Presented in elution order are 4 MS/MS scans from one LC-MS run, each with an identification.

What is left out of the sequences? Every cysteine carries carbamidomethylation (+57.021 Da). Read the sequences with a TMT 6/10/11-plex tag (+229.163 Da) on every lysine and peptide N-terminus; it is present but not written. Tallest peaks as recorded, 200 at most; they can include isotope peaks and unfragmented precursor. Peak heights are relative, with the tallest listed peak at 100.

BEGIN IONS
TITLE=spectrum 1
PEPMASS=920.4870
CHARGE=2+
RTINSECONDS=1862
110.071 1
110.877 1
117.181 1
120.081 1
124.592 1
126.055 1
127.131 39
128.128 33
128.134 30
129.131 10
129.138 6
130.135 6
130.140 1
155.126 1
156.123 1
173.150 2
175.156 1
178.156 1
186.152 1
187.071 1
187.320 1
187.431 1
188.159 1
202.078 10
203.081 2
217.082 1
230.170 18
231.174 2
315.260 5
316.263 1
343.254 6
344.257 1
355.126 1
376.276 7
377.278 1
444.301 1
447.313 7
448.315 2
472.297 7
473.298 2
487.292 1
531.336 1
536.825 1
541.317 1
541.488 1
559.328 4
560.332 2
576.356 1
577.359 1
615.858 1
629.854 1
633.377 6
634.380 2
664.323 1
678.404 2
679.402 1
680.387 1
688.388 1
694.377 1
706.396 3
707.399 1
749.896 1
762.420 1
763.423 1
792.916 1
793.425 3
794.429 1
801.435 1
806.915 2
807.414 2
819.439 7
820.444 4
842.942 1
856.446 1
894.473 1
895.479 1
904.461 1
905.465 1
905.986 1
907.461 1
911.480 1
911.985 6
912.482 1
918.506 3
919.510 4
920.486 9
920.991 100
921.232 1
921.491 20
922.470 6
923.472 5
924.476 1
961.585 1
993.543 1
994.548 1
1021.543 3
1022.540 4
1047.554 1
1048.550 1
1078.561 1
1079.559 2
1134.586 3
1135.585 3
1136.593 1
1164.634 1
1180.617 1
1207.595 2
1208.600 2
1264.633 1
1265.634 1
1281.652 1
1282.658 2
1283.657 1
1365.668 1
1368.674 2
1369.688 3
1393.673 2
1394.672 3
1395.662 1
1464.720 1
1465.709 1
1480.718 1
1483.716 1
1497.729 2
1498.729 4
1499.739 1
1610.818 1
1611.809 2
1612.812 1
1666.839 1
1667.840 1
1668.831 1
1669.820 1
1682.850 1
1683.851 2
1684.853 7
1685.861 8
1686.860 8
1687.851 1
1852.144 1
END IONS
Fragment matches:
mz,ion
120.081,imm(F)
127.131,tag reporter
128.128,tag reporter
128.134,tag reporter
129.131,tag reporter
129.138,tag reporter
130.135,tag reporter
130.140,tag reporter
187.071,int. GE
217.082,int. ES
230.170,whole tag
231.174,whole tag 13C
315.260,a_1
316.263,a_1 13C
343.254,b_1
344.257,b_1 13C
376.276,y_1
377.278,y_1 13C
444.301,a_2
447.313,y_2
448.315,y_2 13C
472.297,b_2
473.298,b_2 13C
531.336,a_3
541.317,b_3-H2O
559.328,b_3
560.332,b_3 13C
576.356,y_3
577.359,y_3 13C
633.377,y_4
634.380,y_4 13C
678.404,a_4
679.402,a_4 13C
688.388,b_4-H2O
706.396,b_4
707.399,b_4 13C
762.420,y_5
763.423,y_5 13C
793.425,b_5
794.429,b_5 13C
801.435,y_6-H2O
819.439,y_6
820.444,y_6 13C
894.473,a_6
895.479,a_6 13C
904.461,b_6-H2O
905.465,b_6-H2O 13C
911.480,parent-H2O++
911.985,parent-NH3++
912.482,parent-NH3++ 13C
918.506,y_7
919.510,y_7 13C
920.486,parent++
922.470,b_6
923.472,b_6 13C
924.476,b_6 13C2
993.543,a_7
994.548,a_7 13C
1021.543,b_7
1022.540,b_7 13C
1047.554,y_8
1048.550,y_8 13C
1078.561,b_8
1134.586,y_9
1135.585,y_9 13C
1136.593,y_9 13C2
1207.595,b_9
1208.600,b_9 13C
1264.633,b_10
1265.634,b_10 13C
1281.652,y_10
1365.668,a_11
1368.674,y_11
1393.673,b_11
1464.720,b_12
1497.729,y_12
Leading candidate: IESFSEVGEGEAK 0.99
Molecular formula: C75[13C]8H132N16[15N]2O28 | Backbone bonds with an ion: 12 of 12 | Residues whose order the peaks leave open: none

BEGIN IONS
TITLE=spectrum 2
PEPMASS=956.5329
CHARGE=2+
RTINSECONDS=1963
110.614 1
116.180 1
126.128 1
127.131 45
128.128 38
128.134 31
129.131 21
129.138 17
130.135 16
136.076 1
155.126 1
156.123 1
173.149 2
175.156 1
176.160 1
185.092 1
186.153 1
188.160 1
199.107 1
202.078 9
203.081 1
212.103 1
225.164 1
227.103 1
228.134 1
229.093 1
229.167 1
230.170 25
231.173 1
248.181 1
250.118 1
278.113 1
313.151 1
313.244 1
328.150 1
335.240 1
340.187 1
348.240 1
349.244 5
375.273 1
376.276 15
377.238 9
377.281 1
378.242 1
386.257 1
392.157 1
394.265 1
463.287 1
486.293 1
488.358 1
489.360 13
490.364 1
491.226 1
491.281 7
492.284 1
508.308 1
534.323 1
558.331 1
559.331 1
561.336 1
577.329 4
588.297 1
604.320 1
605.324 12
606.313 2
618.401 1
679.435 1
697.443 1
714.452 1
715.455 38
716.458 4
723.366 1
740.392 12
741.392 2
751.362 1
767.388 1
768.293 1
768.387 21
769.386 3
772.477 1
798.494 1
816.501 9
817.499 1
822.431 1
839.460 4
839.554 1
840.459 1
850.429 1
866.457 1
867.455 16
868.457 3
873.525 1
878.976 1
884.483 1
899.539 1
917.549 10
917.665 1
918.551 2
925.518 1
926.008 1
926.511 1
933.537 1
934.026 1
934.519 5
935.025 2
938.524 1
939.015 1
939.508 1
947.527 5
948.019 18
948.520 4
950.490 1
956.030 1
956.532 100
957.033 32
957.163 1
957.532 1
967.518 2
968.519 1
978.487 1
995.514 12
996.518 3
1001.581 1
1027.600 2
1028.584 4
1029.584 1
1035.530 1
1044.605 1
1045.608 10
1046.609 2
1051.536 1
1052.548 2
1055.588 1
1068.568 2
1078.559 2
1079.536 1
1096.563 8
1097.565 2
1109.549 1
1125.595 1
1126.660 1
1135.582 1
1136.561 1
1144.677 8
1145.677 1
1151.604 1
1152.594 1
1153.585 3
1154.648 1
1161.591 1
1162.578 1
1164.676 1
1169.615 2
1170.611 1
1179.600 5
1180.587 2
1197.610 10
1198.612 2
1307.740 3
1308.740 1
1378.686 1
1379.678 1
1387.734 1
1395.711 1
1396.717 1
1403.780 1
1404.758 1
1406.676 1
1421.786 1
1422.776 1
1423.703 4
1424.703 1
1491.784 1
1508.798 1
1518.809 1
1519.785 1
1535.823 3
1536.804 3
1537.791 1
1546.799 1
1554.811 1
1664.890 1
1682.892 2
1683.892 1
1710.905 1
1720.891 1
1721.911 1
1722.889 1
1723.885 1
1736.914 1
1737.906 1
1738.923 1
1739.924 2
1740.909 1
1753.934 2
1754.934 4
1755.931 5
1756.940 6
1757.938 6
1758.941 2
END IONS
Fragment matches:
mz,ion
126.128,tag reporter
127.131,tag reporter
128.128,tag reporter
128.134,tag reporter
129.131,tag reporter
129.138,tag reporter
130.135,tag reporter
136.076,imm(Y)
199.107,int. TP
227.103,int. PE
228.134,int. VQ
229.093,int. NN
230.170,whole tag
231.173,whole tag 13C
250.118,int. NY-CO
278.113,int. NY
328.150,int. TPE
340.187,int. PEL
349.244,a_1
376.276,y_1
377.238,b_1
377.281,y_1 13C
378.242,b_1 13C
392.157,int. NNY
463.287,a_2
489.360,y_2
490.364,y_2 13C
491.226,int. NNYV
491.281,b_2
492.284,b_2 13C
577.329,a_3
588.297,b_3-NH3
605.324,b_3
618.401,y_3
697.443,y_4-H2O
715.455,y_4
716.458,y_4 13C
740.392,a_4
741.392,a_4 13C
751.362,b_4-NH3
768.387,b_4
769.386,b_4 13C
798.494,y_5-H2O
816.501,y_5
817.499,y_5 13C
839.460,a_5
840.459,a_5 13C
850.429,b_5-NH3
867.455,b_5
868.457,b_5 13C
899.539,y_6-H2O
917.549,y_6
918.551,y_6 13C
947.527,parent-H2O++
948.019,parent-NH3++
948.520,parent-NH3++ 13C
956.532,parent++
957.033,parent++ 13C
957.532,parent++ 13C2
967.518,a_6
968.519,a_6 13C
978.487,b_6-NH3
995.514,b_6
996.518,b_6 13C
1027.600,y_7-H2O
1028.584,y_7-NH3
1029.584,y_7-NH3 13C
1045.608,y_7
1046.609,y_7 13C
1068.568,a_7
1078.559,b_7-H2O
1079.536,b_7-NH3
1096.563,b_7
1097.565,b_7 13C
1126.660,y_8-H2O
1144.677,y_8
1145.677,y_8 13C
1169.615,a_8
1170.611,a_8 13C
1179.600,b_8-H2O
1180.587,b_8-NH3
1197.610,b_8
1198.612,b_8 13C
1307.740,y_9
1308.740,y_9 13C
1395.711,a_10
1396.717,a_10 13C
1403.780,y_10-H2O
1404.758,y_10-NH3
1406.676,b_10-NH3
1421.786,y_10
1423.703,b_10
1424.703,b_10 13C
1535.823,y_11
Leading candidate: FNNYVQTTPELK 0.99
Molecular formula: C82[13C]8H140N18[15N]2O25 | Backbone bonds with an ion: 11 of 11 | Residues whose order the peaks leave open: none

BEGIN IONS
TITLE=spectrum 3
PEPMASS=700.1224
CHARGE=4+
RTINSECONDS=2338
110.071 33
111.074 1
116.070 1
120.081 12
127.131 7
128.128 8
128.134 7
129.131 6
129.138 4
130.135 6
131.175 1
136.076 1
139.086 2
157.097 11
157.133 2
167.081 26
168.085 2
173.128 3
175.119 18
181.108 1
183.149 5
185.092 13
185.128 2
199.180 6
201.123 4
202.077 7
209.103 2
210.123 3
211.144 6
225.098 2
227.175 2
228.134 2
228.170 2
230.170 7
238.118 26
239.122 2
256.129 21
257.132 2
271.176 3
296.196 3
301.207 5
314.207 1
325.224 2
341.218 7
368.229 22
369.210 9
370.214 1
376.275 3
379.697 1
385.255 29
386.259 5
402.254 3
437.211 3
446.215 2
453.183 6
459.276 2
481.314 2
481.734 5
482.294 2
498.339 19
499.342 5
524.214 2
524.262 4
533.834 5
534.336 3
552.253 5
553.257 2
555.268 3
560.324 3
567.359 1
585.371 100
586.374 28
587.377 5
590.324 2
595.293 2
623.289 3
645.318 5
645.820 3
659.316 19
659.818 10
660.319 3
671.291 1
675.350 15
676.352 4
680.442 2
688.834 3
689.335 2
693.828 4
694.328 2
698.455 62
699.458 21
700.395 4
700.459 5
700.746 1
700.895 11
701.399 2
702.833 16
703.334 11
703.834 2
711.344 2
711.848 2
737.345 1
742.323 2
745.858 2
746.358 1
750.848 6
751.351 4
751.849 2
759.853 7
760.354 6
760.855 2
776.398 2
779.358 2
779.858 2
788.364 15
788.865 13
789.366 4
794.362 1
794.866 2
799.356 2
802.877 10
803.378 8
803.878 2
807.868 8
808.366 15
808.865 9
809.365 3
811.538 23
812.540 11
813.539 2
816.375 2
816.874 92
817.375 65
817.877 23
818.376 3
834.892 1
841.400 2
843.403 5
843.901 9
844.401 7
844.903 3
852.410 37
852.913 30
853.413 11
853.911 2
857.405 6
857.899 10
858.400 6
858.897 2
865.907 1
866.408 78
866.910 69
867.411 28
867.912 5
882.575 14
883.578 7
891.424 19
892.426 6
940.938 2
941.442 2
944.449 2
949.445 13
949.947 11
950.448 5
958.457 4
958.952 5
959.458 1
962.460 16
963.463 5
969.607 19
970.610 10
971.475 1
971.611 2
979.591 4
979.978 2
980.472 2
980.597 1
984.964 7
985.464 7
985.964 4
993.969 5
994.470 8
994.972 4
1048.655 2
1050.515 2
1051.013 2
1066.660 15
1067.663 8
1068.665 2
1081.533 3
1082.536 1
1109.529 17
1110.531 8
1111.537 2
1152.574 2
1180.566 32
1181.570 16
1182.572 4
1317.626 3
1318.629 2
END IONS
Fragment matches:
mz,ion
110.071,imm(H)
111.074,imm(H) 13C
120.081,imm(F)
127.131,tag reporter
128.128,tag reporter
128.134,tag reporter
129.131,tag reporter
129.138,tag reporter
130.135,tag reporter
157.097,int. GV
157.133,int. AL-CO
167.081,int. PS-H2O
168.085,int. PS-H2O 13C
173.128,int. IS-CO
175.119,y_1
181.108,int. AH-CO
183.149,int. LP-CO
185.092,int. PS
185.128,int. AL
199.180,int. LI-CO
201.123,int. IS
209.103,int. AH
211.144,int. LP
225.098,int. HS
227.175,int. LI
230.170,whole tag
238.118,int. PSA-H2O
239.122,int. PSA-H2O 13C
256.129,int. PSA
257.132,int. PSA 13C
271.176,y_2-NH3
296.196,int. LIS-H2O
301.207,b_1
314.207,int. LIS
341.218,y_6-NH3++
368.229,y_3-NH3
369.210,int. PSAL
370.214,int. PSAL 13C
385.255,y_3
386.259,y_3 13C
402.254,b_2
459.276,b_3
481.314,y_4-NH3
482.294,int. PSALI
498.339,y_4
499.342,y_4 13C
533.834,y_10++
534.336,y_10++ 13C
560.324,b_4
567.359,y_5-H2O
585.371,y_5
586.374,y_5 13C
587.377,y_5 13C2
659.316,b_11++
659.818,b_11++ 13C
660.319,b_11++ 13C2
675.350,b_5
676.352,b_5 13C
680.442,y_6-H2O
693.828,b_12-H2O++
694.328,b_12-H2O++ 13C
698.455,y_6
699.458,y_6 13C
700.459,y_6 13C2
702.833,b_12++
703.334,b_12++ 13C
703.834,b_12++ 13C2
750.848,b_13-H2O++
751.351,b_13-H2O++ 13C
751.849,b_13-H2O++ 13C2
759.853,b_13++
760.354,b_13++ 13C
760.855,b_13++ 13C2
776.398,b_6
779.358,b_14-H2O++
779.858,b_14-NH3++
788.364,b_14++
788.865,b_14++ 13C
789.366,b_14++ 13C2
807.868,b_15-H2O++
808.366,b_15-NH3++
808.865,b_15-NH3++ 13C
809.365,b_15-NH3++ 13C2
811.538,y_7
812.540,y_7 13C
813.539,y_7 13C2
816.874,b_15++
817.375,b_15++ 13C
817.877,b_15++ 13C2
818.376,b_15++ 13C3
857.405,b_16-H2O++
857.899,b_16-NH3++
858.400,b_16-NH3++ 13C
858.897,b_16-NH3++ 13C2
866.408,b_16++
866.910,b_16++ 13C
867.411,b_16++ 13C2
867.912,b_16++ 13C3
882.575,y_8
883.578,y_8 13C
891.424,b_7
892.426,b_7 13C
944.449,b_8-H2O
949.445,b_18-H2O++
949.947,b_18-H2O++ 13C
950.448,b_18-H2O++ 13C2
958.457,b_18++
958.952,b_18++ 13C
959.458,b_18++ 13C2
962.460,b_8
963.463,b_8 13C
969.607,y_9
970.610,y_9 13C
971.611,y_9 13C2
984.964,b_19-H2O++
985.464,b_19-H2O++ 13C
985.964,b_19-H2O++ 13C2
993.969,b_19++
994.470,b_19++ 13C
994.972,b_19++ 13C2
1048.655,y_10-H2O
1050.515,b_20++
1051.013,b_20++ 13C
1066.660,y_10
1067.663,y_10 13C
1068.665,y_10 13C2
1081.533,a_9
1082.536,a_9 13C
1109.529,b_9
1110.531,b_9 13C
1111.537,b_9 13C2
1152.574,a_10
1180.566,b_10
1181.570,b_10 13C
1182.572,b_10 13C2
1317.626,b_11
1318.629,b_11 13C
Leading candidate: ATGTDTDAFAHSNGGVPSALISLPLR 0.99
Molecular formula: C119[13C]4H198N33[15N]O40 | Backbone bonds with an ion: 24 of 25 | Residues whose order the peaks leave open: P24-L25

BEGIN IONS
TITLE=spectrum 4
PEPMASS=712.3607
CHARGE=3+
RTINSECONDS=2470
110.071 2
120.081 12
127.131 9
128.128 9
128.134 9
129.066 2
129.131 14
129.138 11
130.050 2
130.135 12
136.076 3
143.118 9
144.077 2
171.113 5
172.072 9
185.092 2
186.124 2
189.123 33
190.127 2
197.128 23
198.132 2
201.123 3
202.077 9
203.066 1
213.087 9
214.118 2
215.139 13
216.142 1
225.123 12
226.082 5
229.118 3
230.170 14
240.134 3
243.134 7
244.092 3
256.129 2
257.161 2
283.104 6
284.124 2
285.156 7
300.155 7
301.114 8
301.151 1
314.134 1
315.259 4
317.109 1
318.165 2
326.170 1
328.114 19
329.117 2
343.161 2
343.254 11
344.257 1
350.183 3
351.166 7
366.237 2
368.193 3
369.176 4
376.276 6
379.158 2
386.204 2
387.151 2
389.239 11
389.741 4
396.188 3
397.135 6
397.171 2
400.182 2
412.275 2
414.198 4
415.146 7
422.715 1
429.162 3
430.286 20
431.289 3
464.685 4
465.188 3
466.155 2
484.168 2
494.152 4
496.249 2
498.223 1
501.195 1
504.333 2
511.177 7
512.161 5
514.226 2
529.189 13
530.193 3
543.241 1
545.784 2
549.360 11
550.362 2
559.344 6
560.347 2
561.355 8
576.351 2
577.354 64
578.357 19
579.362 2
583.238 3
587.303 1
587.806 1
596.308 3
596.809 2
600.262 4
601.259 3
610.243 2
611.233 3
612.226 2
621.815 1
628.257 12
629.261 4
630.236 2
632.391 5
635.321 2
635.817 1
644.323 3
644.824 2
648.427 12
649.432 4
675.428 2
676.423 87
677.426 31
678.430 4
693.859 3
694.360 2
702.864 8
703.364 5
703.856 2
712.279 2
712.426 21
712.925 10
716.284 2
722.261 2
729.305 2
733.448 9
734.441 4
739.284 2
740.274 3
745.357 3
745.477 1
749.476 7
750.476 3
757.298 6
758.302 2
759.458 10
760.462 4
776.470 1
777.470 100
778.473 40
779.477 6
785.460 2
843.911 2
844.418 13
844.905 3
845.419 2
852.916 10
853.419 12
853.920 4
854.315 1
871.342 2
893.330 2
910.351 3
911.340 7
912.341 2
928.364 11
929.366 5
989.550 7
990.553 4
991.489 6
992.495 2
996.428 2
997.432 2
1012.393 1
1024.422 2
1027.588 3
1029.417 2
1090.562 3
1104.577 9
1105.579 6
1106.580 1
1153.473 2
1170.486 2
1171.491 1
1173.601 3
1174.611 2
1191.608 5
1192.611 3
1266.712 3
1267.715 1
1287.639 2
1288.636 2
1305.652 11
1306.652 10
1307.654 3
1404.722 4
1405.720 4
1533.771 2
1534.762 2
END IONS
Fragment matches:
mz,ion
120.081,imm(F)
127.131,tag reporter
128.128,tag reporter
128.134,tag reporter
129.131,tag reporter
129.138,tag reporter
130.135,tag reporter
144.077,int. NG-CO
171.113,y_2-H2O
172.072,int. NG
185.092,int. PD-CO
186.124,int. NV-CO
189.123,y_2
190.127,y_2 13C
201.123,int. VT
203.066,int. DS
213.087,int. PD
214.118,int. NV
215.139,int. IE-CO
216.142,int. IE-CO 13C
225.123,int. IE-H2O
226.082,int. EN-H2O
229.118,int. VE
230.170,whole tag
243.134,int. IE
244.092,int. EN
283.104,int. ENG-H2O
285.156,int. NGI
300.155,y_3-H2O
301.114,int. ENG
301.151,int. SNV
314.134,int. TPD
315.259,a_1
317.109,int. DSN
318.165,y_3
328.114,int. PDD
329.117,int. PDD 13C
343.161,int. NVE
343.254,b_1
344.257,b_1 13C
400.182,int. VENG
412.275,b_2-H2O
414.198,int. ENGI
415.146,int. PDDS
429.162,int. TPDD
430.286,b_2
431.289,b_2 13C
529.189,int. PDDSN
530.193,int. PDDSN 13C
549.360,a_3
550.362,a_3 13C
559.344,b_3-H2O
560.347,b_3-H2O 13C
577.354,b_3
578.357,b_3 13C
579.362,b_3 13C2
628.257,int. PDDSNV
629.261,int. PDDSNV 13C
648.427,a_4
649.432,a_4 13C
676.423,b_4
677.426,b_4 13C
678.430,b_4 13C2
749.476,a_5
750.476,a_5 13C
759.458,b_5-H2O
760.462,b_5-H2O 13C
777.470,b_5
778.473,b_5 13C
779.477,b_5 13C2
989.550,b_7
990.553,b_7 13C
1104.577,b_8
1105.579,b_8 13C
1106.580,b_8 13C2
1173.601,b_9-H2O
1174.611,b_9-H2O 13C
1191.608,b_9
1192.611,b_9 13C
1287.639,b_10-H2O
1288.636,b_10-NH3
1305.652,b_10
1306.652,b_10 13C
1307.654,b_10 13C2
1404.722,b_11
1405.720,b_11 13C
1533.771,b_12
1534.762,b_12 13C
Leading candidate: LSFVTPDDSNVENGIEIG 0.99
Molecular formula: C90[13C]4H148N21[15N]O34 | Backbone bonds with an ion: 13 of 17 | Residues whose order the peaks leave open: P6-D7, N13-I15, I17-G18

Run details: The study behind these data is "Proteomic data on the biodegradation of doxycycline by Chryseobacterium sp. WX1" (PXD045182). The sample originates from Chryseobacterium sp. P567. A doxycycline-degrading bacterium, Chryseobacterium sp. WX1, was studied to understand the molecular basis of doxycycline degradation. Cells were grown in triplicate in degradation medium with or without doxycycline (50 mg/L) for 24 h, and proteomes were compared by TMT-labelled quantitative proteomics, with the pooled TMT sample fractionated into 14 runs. Cells lysed in 8 M urea/1% SDS with sonication, BCA quantified, reduced, alkylated, digested; peptides TMT-labelled, pooled, fractionated by high-pH C18 UPLC; fractions analysed on Orbitrap Exploris 480. The sample: strain: WX1; material: cells; time: 24 h; medium: doxycycline degradation medium. Proteins were subjected to digestion with trypsin. The measurements used Orbitrap Exploris 480 as the mass spectrometer and HCD for fragmentation.